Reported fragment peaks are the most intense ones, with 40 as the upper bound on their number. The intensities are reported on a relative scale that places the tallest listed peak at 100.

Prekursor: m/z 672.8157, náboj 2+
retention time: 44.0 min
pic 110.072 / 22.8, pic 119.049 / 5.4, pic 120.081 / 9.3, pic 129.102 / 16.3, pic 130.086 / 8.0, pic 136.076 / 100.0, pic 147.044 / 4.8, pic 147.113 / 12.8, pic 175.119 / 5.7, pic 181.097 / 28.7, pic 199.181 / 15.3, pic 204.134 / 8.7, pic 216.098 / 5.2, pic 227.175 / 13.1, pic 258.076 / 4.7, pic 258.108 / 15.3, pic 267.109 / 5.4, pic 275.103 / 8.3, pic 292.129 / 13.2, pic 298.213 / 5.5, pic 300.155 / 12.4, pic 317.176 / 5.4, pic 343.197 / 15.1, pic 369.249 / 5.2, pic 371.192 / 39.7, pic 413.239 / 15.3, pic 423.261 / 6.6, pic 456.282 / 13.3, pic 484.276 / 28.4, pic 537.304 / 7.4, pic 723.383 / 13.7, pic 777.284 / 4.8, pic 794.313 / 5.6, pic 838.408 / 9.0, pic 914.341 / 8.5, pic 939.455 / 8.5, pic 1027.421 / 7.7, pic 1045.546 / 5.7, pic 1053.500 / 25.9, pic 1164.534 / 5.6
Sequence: YQNTDWNYIK (0.99)
Elemental formula: C62H85N15O19
Theoretical neutral mass: 1343.6146 Da
Intensity explained: 43%
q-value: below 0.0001
Protein: PBPe domain-containing protein (A0A3Q0KG89)
Organism: Schistosoma mansoni
Precursor neutral mass: 1343.617 Da
Residues the ladder does not order: Y1-Q2, Y8-I9
Identified fragments:
imm. Y 136.08
y8 1053.50
y1-H2O 129.10
y5 723.38
b2 292.13
y1 147.11
y6 838.41
y7 939.46
b2-NH3 275.10
y1-NH3 130.09
y4 537.30
y3 423.26
y9-NH3 1164.53

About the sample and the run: Sample: Schistosoma mansoni. Recorded for this sample: material: esophageal fragment; time: adult, 45 days after mouse infection. Protease used: trypsin.